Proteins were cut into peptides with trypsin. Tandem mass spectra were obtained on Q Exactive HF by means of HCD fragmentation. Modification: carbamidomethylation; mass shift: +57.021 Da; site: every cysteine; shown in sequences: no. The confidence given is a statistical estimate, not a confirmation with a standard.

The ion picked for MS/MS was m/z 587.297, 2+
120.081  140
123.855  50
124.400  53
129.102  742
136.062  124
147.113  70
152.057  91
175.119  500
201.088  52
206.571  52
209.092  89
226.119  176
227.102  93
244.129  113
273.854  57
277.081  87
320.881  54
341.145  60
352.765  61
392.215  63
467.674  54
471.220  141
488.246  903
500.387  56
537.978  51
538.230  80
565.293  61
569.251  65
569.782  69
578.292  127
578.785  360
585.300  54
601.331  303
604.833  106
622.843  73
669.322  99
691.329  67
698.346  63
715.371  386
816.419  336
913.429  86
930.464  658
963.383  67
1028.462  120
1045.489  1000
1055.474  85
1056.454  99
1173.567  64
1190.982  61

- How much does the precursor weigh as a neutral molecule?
  Multiplying (m/z − 1.00728) by 2 gives a neutral mass of 1172.579 Da.

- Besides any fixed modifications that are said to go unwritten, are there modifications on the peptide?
  No reportable modification.

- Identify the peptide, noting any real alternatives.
  1. KDNTNLPSER [99%]

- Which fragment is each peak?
  y1 +R	175.12
y4 +PSE	488.25
y5 +L	601.33
y6 +N	715.37
y7 +T	816.42
y8 +N	930.46
y9 +D	1045.49
b2 +KD	244.13
y4-17	471.22
y6-17	698.35
y8-17	913.43
y9-17	1028.46
b2-18	226.12
b2-17	227.10
b3-17	341.15
b6-17	669.32
precursor-18^2	578.29
precursor-17^2	578.79

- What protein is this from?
  ATP-dependent Clp protease proteolytic subunit 3, chloroplastic (CLPP3, Q9SXJ6, Arabidopsis thaliana), residues 289 to 298 (not unique: other genes encoding it, 1).

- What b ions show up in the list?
  b2.

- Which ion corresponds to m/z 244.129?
  The ion b2 accounts for m/z 244.129: the first 2 residues (KD), charge 1+.